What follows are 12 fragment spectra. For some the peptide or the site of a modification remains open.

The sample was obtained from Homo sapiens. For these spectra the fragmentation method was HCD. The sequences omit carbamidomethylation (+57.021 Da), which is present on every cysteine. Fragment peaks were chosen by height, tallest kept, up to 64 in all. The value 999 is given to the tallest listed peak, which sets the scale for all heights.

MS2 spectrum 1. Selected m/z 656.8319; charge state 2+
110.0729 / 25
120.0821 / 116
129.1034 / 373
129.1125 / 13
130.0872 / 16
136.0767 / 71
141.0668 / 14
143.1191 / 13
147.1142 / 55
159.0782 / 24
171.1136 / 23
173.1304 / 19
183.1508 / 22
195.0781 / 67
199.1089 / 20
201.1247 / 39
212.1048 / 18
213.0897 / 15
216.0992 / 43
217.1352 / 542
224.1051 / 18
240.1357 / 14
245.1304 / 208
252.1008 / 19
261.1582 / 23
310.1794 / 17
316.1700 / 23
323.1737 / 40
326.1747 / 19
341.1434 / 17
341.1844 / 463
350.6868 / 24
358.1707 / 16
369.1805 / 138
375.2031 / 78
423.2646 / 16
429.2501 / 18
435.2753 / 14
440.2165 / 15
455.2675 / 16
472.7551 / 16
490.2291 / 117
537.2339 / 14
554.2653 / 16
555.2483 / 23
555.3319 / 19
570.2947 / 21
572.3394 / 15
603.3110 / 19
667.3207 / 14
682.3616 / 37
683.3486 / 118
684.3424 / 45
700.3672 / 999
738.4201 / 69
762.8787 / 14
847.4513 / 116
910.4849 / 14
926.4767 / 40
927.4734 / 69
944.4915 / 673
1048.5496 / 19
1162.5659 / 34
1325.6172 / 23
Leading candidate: [Gln->pyro-Glu]-QTGVPFPLDNNK [high]
Bonds covered: 8 of 11
Source protein: Interleukin-17 receptor B (IL17RB, Q9NRM6)
Fragment annotation: 120.0821 [Imm-F] | 129.1034 [y1-18] | 130.0872 [y1-17] | 141.0668 [int(TG-18)] | 147.1142 [y1] | 159.0782 [int(TG)] | 195.0781 [b2-18] | 213.0897 [b2] | 217.1352 [int(PF-28)] | 245.1304 [int(PF)] | 252.1008 [b3-18] | 261.1582 [y2] | 326.1747 [int(PLD)] | 341.1844 [a4] | 350.6868 [y6^2+] | 358.1707 [y3-17] | 369.1805 [b4] | 375.2031 [y3] | 440.2165 [int(PLDN)] | 455.2675 [int(PFPL)] | 472.7551 [y8^2+] | 490.2291 [y4] | 554.2653 [int(PLDNN)] | 570.2947 [int(PFPLD)] | 603.3110 [y5] | 682.3616 [y6-18] | 683.3486 [y6-17] | 684.3424 [int(PFPLDN)] | 700.3672 [y6] | 926.4767 [y8-18] | 927.4734 [y8-17] | 944.4915 [y8]

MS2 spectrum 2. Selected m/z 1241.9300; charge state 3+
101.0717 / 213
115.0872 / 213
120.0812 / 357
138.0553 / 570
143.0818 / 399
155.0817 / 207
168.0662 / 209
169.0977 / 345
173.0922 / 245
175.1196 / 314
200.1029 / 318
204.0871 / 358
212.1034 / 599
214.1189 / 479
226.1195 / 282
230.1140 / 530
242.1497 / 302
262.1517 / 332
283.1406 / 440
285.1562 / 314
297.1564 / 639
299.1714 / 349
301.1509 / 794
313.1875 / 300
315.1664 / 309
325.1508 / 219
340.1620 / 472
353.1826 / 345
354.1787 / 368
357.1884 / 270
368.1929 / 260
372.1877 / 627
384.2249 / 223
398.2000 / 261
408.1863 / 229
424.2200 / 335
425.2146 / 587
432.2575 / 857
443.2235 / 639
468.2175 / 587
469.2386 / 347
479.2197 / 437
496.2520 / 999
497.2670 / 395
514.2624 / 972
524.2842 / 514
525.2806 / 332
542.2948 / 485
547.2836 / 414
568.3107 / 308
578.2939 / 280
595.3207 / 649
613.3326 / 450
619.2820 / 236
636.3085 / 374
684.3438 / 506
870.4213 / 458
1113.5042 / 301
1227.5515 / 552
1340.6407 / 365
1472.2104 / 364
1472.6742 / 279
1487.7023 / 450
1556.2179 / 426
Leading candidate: AAATQAVPAPNQQPEVFCNQIFINNEWHDAVSR isolated at M+1 [very low] or AAATQAVPAPNQQPEVFCN[Deamidated]QIFINNEWHDAVSR [very low] or AAATQAVPAPN[Deamidated]QQPEVFCNQIFINNEWHDAVSR [very low] or AAATQAVPAPNQQPEVFCNQ[Deamidated]IFINNEWHDAVSR [very low]
Fragment annotation under the best match: 101.0717 [Imm-Q] | 115.0872 [a2] | 120.0812 [Imm-F] | 143.0818 [b2] | 155.0817 [int(AT-18)] | 169.0977 [int(PA)] | 173.0922 [int(AT)] | 175.1196 [y1] | 200.1029 [int(QA)] | 212.1034 [int(PN)] | 214.1189 [b3] | 226.1195 [int(QP)] | 230.1140 [int(TQ)] | 242.1497 [int(QI)] | 262.1517 [y2] | 283.1406 [int(APN)] | 297.1564 [b4-18] | 299.1714 [int(QAV)] | 301.1509 [int(ATQ)] | 315.1664 [b4] | 340.1620 [int(PNQ)] | 354.1787 [int(QQP)] | 372.1877 [int(AATQ)] | 425.2146 [b5-18] | 432.2575 [y4] | 443.2235 [b5] | 468.2175 [int(PNQQ)] | 496.2520 [b6-18] | 514.2624 [b6] | 547.2836 [y5] | 595.3207 [b7-18] | 613.3326 [b7] | 636.3085 [int(PAPNQQ)] | 684.3438 [y6] | 870.4213 [y7] | 1113.5042 [y9] | 1227.5515 [y10] | 1340.6407 [y11] | 1487.7023 [y12]

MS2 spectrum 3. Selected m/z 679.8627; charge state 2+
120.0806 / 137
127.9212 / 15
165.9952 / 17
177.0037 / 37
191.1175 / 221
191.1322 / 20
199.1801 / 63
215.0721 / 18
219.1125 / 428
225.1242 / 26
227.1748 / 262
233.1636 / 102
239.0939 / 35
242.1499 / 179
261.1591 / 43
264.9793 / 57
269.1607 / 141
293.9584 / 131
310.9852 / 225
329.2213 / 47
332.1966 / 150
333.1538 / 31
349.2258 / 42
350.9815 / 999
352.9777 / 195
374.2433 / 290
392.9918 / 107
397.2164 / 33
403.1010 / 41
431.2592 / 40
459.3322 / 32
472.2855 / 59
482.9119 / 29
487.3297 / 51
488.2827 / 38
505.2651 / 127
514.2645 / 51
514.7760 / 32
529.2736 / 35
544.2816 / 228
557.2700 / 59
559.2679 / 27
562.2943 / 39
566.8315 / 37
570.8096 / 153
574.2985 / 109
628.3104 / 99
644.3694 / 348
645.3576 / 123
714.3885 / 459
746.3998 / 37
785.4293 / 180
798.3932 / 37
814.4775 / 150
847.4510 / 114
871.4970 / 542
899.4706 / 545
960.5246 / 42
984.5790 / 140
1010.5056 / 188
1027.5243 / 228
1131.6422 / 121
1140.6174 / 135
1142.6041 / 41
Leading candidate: AFIQNAGLFQHL [high]
Bonds covered: 8 of 11
Source protein: Zinc finger and SCAN domain-containing protein 31 (ZSCAN31, Q96LW9)
Fragment annotation: 120.0806 [Imm-F] | 191.1175 [a2] | 219.1125 [b2] | 233.1636 [int(FI-28)] | 242.1499 [int(IQ)] | 261.1591 [int(FI)] | 269.1607 [y2] | 332.1966 [b3] | 397.2164 [y3] | 514.2645 [y9^2+] | 544.2816 [y4] | 557.2700 [b5-17] | 562.2943 [y10-17^2+] | 570.8096 [y10^2+] | 574.2985 [b5] | 628.3104 [b6-17] | 714.3885 [y6] | 785.4293 [y7] | 899.4706 [y8] | 1010.5056 [y9-17] | 1027.5243 [y9] | 1140.6174 [y10]

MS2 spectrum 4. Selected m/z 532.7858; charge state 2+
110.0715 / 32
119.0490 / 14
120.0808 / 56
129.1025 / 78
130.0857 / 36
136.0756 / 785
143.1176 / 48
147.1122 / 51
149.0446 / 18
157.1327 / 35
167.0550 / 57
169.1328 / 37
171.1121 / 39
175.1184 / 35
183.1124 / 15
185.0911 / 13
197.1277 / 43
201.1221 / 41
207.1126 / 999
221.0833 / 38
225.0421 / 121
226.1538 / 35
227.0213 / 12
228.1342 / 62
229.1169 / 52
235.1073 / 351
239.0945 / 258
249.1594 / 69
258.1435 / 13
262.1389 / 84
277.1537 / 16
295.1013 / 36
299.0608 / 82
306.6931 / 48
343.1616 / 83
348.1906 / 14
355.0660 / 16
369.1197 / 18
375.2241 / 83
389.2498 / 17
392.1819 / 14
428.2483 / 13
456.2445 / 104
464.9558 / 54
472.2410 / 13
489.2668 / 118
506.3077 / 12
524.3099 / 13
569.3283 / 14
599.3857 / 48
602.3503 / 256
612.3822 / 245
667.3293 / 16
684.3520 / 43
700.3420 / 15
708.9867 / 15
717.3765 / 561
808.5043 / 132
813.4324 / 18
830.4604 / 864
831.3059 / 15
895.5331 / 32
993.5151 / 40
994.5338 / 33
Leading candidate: AYLDLNLDK [high]
Bonds covered: 8 of 8
Source protein: Integral membrane protein 2B (ITM2B, Q9Y287)
Fragment annotation: 129.1025 [y1-18] | 130.0857 [y1-17] | 136.0756 [Imm-Y] | 147.1122 [y1] | 201.1221 [int(LD-28)] | 207.1126 [a2] | 228.1342 [int(LN)] | 229.1169 [int(LD)] | 235.1073 [b2] | 249.1594 [int(YL-28)] | 262.1389 [y2] | 277.1537 [int(YL)] | 343.1616 [int(DLN)] | 348.1906 [b3] | 375.2241 [y3] | 392.1819 [int(YLD)] | 456.2445 [int(LDLN)] | 472.2410 [y4-17] | 489.2668 [y4] | 602.3503 [y5] | 700.3420 [y6-17] | 717.3765 [y6] | 813.4324 [y7-17] | 830.4604 [y7] | 993.5151 [y8]

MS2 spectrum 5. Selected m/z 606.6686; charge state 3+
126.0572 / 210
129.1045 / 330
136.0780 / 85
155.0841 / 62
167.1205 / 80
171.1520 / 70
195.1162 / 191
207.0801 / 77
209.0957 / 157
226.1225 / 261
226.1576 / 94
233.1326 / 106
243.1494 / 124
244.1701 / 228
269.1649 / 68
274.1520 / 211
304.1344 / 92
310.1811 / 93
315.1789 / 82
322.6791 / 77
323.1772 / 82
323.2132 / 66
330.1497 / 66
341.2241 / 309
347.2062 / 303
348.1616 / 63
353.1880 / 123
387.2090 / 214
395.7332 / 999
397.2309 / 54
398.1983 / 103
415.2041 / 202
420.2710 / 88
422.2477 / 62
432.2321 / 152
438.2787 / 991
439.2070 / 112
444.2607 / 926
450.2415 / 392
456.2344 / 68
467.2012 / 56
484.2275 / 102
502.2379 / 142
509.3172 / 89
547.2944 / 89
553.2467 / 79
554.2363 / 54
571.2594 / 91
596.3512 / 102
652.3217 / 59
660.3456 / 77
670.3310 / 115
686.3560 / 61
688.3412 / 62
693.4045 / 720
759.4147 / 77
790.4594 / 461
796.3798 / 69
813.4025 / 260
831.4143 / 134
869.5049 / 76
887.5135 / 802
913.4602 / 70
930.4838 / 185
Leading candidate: NKPGPYSSVPPPSAPPPK isolated at M+1 [fairly high]
Bonds covered: 11 of 17
Fragment annotation: 129.1045 [y1-18] | 136.0780 [Imm-Y] | 155.0841 [int(PG)] | 167.1205 [int(PP-28)] | 195.1162 [int(PP)] | 226.1225 [b2-17] | 226.1576 [y2-18] | 243.1494 [b2] | 244.1701 [y2] | 323.1772 [b3-17] | 323.2132 [y3-18] | 330.1497 [int(PYS-18)] | 341.2241 [y3] | 347.2062 [y7^2+] | 348.1616 [int(PYS)] | 353.1880 [int(PPSA)] | 395.7332 [y8^2+] | 397.2309 [b4] | 415.2041 [int(PGPY)] | 420.2710 [y4-18] | 438.2787 [y4] | 444.2607 [y9^2+] | 450.2415 [int(PPPSA)] | 502.2379 [int(PGPYS)] | 509.3172 [y5] | 547.2944 [int(PPPSAP)] | 596.3512 [y6] | 693.4045 [y7] | 790.4594 [y8] | 813.4025 [b8-18] | 831.4143 [b8] | 869.5049 [y9-18] | 887.5135 [y9] | 913.4602 [b9-17] | 930.4838 [b9]

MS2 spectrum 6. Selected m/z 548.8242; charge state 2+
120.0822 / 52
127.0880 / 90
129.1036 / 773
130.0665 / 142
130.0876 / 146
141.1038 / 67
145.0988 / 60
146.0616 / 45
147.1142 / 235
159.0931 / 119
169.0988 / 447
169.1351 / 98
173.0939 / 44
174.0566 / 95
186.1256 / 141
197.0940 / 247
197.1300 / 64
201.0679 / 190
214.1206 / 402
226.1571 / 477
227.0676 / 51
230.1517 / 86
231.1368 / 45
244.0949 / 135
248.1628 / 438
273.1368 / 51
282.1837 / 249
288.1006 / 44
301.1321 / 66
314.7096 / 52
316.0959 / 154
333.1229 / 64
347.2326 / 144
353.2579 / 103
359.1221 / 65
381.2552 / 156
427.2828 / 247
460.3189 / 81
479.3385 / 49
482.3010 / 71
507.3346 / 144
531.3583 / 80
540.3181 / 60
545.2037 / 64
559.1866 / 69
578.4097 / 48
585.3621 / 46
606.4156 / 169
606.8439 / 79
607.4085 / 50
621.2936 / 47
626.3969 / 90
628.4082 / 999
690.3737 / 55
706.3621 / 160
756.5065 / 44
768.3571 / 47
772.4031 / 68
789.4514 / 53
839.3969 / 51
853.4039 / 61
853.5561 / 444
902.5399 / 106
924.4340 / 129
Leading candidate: QDPKPALVTK [high]
Bonds covered: 8 of 9
Source protein: Receptor-interacting serine/threonine-protein kinase 3 (RIPK3, Q9Y572)
Fragment annotation: 129.1036 [y1-18] | 130.0876 [y1-17] | 147.1142 [y1] | 227.0676 [b2-17] | 230.1517 [y2-18] | 231.1368 [y2-17] | 244.0949 [b2] | 248.1628 [y2] | 282.1837 [int(PAL)] | 314.7096 [y6^2+] | 347.2326 [y3] | 381.2552 [int(PALV)] | 427.2828 [y8^2+] | 460.3189 [y4] | 482.3010 [int(PALVT)] | 507.3346 [int(PKPAL)] | 531.3583 [y5] | 540.3181 [p-17^2+] | 628.4082 [y6] | 756.5065 [y7] | 853.5561 [y8]

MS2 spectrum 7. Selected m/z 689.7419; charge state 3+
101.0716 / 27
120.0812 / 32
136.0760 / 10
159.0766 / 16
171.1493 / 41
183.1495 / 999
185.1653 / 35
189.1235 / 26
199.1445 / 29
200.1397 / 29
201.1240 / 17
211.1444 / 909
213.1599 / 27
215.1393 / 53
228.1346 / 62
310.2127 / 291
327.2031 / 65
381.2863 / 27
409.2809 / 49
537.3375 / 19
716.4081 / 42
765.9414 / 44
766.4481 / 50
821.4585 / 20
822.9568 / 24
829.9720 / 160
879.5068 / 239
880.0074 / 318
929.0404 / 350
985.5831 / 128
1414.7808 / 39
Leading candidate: PLVVQVPTFARRSNVLTGL [fairly high]
Bonds covered: 7 of 18
Source protein: E3 SUMO-protein ligase CBX4 (CBX4, O00257)
Fragment annotation: 101.0716 [Imm-Q] | 120.0812 [Imm-F] | 159.0766 [int(TG)] | 171.1493 [int(VV-28)] | 183.1495 [a2] | 185.1653 [int(LV-28)] | 189.1235 [y2] | 199.1445 [int(VV)] | 200.1397 [int(VQ-28)] | 211.1444 [b2] | 213.1599 [int(LV)] | 215.1393 [int(LT)] | 228.1346 [int(VQ)] | 310.2127 [b3] | 327.2031 [int(VVQ)] | 381.2863 [a4] | 409.2809 [b4] | 537.3375 [b5] | 716.4081 [y13^2+] | 765.9414 [y14^2+] | 766.4481 [y14^2+ isotope] | 821.4585 [y15-17^2+] | 829.9720 [y15^2+] | 879.5068 [y16^2+] | 880.0074 [y16^2+ isotope] | 929.0404 [y17^2+] | 985.5831 [y18^2+] | 1414.7808 [y13-17]

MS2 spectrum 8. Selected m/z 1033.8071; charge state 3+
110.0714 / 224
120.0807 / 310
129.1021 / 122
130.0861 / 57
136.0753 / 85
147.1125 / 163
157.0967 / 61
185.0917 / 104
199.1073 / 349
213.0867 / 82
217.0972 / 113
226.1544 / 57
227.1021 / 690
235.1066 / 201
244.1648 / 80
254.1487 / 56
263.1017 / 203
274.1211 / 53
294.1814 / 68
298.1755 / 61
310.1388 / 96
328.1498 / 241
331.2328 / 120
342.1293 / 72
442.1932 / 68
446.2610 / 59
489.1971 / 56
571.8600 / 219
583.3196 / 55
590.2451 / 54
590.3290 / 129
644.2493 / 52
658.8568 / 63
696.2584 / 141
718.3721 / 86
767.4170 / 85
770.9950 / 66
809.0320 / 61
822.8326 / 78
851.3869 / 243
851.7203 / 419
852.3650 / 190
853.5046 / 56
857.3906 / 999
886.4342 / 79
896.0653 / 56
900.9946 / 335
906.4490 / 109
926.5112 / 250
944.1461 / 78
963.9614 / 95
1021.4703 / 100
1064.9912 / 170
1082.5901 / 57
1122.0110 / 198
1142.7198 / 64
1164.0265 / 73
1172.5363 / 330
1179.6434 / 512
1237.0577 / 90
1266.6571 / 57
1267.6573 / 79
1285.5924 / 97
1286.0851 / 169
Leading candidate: [Gln->pyro-Glu]-QRFDPETNSDDACTYHPGVPVFHDALK [fairly high]
Bonds covered: 16 of 26
Source protein: Cysteine and histidine-rich domain-containing protein 1 (CHORDC1, Q9UHD1)
Fragment annotation: 110.0714 [Imm-H] | 120.0807 [Imm-F] | 129.1021 [y1-18] | 130.0861 [y1-17] | 136.0753 [Imm-Y] | 147.1125 [y1] | 157.0967 [int(GV)] | 185.0917 [int(DP-28)] | 199.1073 [int(PE-28)] | 213.0867 [int(DP)] | 227.1021 [int(PE)] | 235.1066 [int(FD-28)] | 254.1487 [int(PGV)] | 263.1017 [int(FD)] | 310.1388 [int(PET-18)] | 328.1498 [int(PET)] | 331.2328 [y3] | 342.1293 [int(DPE)] | 442.1932 [int(PETN)] | 446.2610 [y4] | 489.1971 [int(FDPE)] | 583.3196 [y5] | 590.3290 [y11^2+] | 644.2493 [int(PETNSD)] | 658.8568 [y12^2+] | 906.4490 [y16^2+] | 926.5112 [y8] | 963.9614 [y17^2+] | 1021.4703 [y18^2+] | 1064.9912 [y19^2+] | 1082.5901 [y10] | 1122.0110 [y20^2+] | 1164.0265 [y21-17^2+] | 1172.5363 [y21^2+] | 1179.6434 [y11] | 1237.0577 [y22^2+] | 1285.5924 [y23^2+] | 1286.0851 [y23^2+ isotope]

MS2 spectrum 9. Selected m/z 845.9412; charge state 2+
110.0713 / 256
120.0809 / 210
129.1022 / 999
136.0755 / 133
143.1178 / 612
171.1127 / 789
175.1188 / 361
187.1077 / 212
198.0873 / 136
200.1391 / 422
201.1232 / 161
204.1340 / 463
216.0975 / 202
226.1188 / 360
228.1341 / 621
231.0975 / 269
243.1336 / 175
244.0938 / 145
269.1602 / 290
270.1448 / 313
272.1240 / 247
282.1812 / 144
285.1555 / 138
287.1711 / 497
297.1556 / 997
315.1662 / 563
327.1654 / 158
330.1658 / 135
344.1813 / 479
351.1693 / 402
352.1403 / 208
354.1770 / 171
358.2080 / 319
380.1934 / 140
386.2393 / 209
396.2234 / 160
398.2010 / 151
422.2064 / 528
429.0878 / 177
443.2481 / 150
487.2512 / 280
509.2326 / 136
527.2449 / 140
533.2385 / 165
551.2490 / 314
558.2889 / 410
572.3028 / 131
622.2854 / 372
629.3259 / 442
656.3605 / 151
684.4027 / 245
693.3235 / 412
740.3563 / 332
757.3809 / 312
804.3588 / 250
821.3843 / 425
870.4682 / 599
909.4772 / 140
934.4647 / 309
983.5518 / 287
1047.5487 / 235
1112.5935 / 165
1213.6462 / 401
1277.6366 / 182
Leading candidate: VAGSVTELIQAAEAM[Oxidation]KG [high]
Bonds covered: 13 of 16
Source protein: Talin-1 (TLN1, Q9Y490)
Fragment annotation: 143.1178 [a2] | 171.1127 [b2] | 187.1077 [y2-17] | 198.0873 [int(AGS-18)] | 200.1391 [a3] | 201.1232 [int(VT)] | 204.1340 [y2] | 216.0975 [int(AGS)] | 228.1341 [b3] | 231.0975 [int(TE)] | 243.1336 [int(EL)] | 272.1240 [int(AAE)] | 287.1711 [a4] | 297.1556 [b4-18] | 315.1662 [b4] | 330.1658 [int(VTE)] | 344.1813 [int(TEL)] | 351.1693 [y3] | 358.2080 [y4-64] | 396.2234 [b5-18] | 422.2064 [y4] | 443.2481 [int(VTEL)] | 487.2512 [y5-64] | 533.2385 [y5-18] | 551.2490 [y5] | 558.2889 [y6-64] | 622.2854 [y6] | 629.3259 [y7-64] | 693.3235 [y7] | 757.3809 [y8-64] | 804.3588 [y8-17] | 821.3843 [y8] | 870.4682 [y9-64] | 934.4647 [y9] | 983.5518 [y10-64] | 1047.5487 [y10] | 1112.5935 [y11-64] | 1213.6462 [y12-64] | 1277.6366 [y12]

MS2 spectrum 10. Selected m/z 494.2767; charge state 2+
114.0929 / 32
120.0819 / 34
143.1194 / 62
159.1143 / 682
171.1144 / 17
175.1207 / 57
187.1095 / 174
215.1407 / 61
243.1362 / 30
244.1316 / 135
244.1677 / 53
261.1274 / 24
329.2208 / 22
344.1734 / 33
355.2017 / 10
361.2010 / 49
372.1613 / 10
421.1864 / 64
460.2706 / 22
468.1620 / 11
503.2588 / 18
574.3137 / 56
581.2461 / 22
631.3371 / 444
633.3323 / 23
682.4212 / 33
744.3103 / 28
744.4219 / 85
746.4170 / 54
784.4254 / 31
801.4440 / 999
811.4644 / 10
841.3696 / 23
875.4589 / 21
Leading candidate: SVGLGNVWR [high]
Bonds covered: 7 of 8
Source protein: Sodium-dependent neutral amino acid transporter B(0)AT2 (SLC6A15, Q9H2J7)
Fragment annotation: 143.1194 [int(GL-28)] | 159.1143 [a2] | 171.1144 [int(GL)] | 175.1207 [y1] | 187.1095 [b2] | 244.1316 [b3] | 344.1734 [y2-17] | 361.2010 [y2] | 460.2706 [y3] | 574.3137 [y4] | 631.3371 [y5] | 744.4219 [y6] | 801.4440 [y7]
Probable co-eluting peptide: LEIM[Oxidation]LEPK, charge 2, m/z 494.78; its peaks: 243.1362 [b2] | 244.1677 [y2] | 503.2588 [b4] | 633.3323 [y5] | 746.4170 [y6] | 875.4589 [y7]

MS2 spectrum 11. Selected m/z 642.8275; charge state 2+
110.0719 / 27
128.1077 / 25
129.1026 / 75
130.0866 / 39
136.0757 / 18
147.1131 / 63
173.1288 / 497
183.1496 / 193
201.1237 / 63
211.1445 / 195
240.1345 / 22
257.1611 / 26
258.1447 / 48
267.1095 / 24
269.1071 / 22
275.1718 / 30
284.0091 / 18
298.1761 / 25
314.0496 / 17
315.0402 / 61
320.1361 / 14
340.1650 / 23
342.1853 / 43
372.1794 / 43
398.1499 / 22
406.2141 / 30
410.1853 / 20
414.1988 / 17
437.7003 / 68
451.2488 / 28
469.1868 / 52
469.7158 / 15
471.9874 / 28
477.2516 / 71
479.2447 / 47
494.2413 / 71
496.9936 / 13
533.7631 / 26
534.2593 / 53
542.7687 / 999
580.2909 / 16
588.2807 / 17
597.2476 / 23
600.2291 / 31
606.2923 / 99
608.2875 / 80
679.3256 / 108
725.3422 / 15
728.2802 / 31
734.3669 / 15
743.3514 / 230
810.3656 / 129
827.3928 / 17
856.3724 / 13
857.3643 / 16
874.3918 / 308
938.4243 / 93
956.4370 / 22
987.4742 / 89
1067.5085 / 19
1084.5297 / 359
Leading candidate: SIPLMHEAMQK [high]
Bonds covered: 9 of 10
Source protein: GRB10-interacting GYF protein 2 (GIGYF2, Q6Y7W6)
Fragment annotation: 110.0719 [Imm-H] | 129.1026 [y1-18] | 130.0866 [y1-17] | 147.1131 [y1] | 173.1288 [a2] | 183.1496 [int(IP-28)] | 201.1237 [b2] | 211.1445 [int(IP)] | 257.1611 [y2-18] | 258.1447 [y2-17] | 267.1095 [int(HE)] | 269.1071 [int(MH)] | 275.1718 [y2] | 298.1761 [b3] | 342.1853 [int(PLM)] | 372.1794 [y6^2+] | 398.1499 [int(MHE)] | 406.2141 [y3] | 437.7003 [y7^2+] | 469.1868 [int(MHEA)] | 477.2516 [y4] | 479.2447 [int(PLMH)] | 494.2413 [y8^2+] | 533.7631 [y9-18^2+] | 534.2593 [y9-17^2+] | 542.7687 [y9^2+] | 588.2807 [y5-18] | 606.2923 [y5] | 608.2875 [int(PLMHE)] | 679.3256 [int(PLMHEA)] | 725.3422 [y6-18] | 743.3514 [y6] | 857.3643 [y7-17] | 874.3918 [y7] | 987.4742 [y8] | 1067.5085 [y9-17] | 1084.5297 [y9]

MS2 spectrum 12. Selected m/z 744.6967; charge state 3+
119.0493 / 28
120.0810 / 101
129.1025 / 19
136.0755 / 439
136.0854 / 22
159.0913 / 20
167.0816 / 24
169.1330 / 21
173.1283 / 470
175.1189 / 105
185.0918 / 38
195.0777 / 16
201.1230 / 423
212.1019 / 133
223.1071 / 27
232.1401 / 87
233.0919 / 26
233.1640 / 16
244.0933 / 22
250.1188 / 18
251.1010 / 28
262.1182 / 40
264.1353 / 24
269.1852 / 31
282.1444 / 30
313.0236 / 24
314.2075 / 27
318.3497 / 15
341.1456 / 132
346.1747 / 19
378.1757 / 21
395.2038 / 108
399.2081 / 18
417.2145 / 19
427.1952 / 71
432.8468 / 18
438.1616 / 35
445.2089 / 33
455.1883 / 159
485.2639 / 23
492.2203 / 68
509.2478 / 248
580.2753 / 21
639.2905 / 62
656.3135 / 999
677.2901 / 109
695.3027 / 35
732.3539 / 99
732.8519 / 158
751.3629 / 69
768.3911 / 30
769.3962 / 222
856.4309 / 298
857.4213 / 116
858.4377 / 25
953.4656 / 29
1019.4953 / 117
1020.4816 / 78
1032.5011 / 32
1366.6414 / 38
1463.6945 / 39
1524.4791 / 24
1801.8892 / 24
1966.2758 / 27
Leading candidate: SLLPNENPPSYYSIFNYGR isolated at M+1 [fairly high]
Bonds covered: 12 of 18
Source protein: Transmembrane protein 171 (TMEM171, Q8WVE6)
Fragment annotation: 120.0810 [Imm-F] | 136.0755 [Imm-Y] | 167.0816 [int(PS-18)] | 173.1283 [a2] | 175.1189 [y1] | 185.0918 [int(PS)] | 201.1230 [b2] | 212.1019 [int(PN)] | 223.1071 [int(SY-28)] | 232.1401 [y2] | 233.0919 [int(SY-18)] | 244.0933 [int(NE)] | 251.1010 [int(SY)] | 262.1182 [int(FN)] | 264.1353 [int(PPS-18)] | 282.1444 [int(PPS)] | 314.2075 [b3] | 341.1456 [int(PNE)] | 378.1757 [y3-17] | 395.2038 [y3] | 445.2089 [int(PPSY)] | 455.1883 [int(PNEN)] | 492.2203 [y4-17] | 509.2478 [y4] | 639.2905 [y5-17] | 656.3135 [y5] | 695.3027 [int(PPSYYS)] | 732.3539 [y12^2+] | 732.8519 [y12^2+ isotope] | 751.3629 [b7-17] | 768.3911 [b7] | 769.3962 [y6] | 856.4309 [y7] | 1019.4953 [y8] | 1032.5011 [b10-17] | 1366.6414 [y11] | 1463.6945 [y12]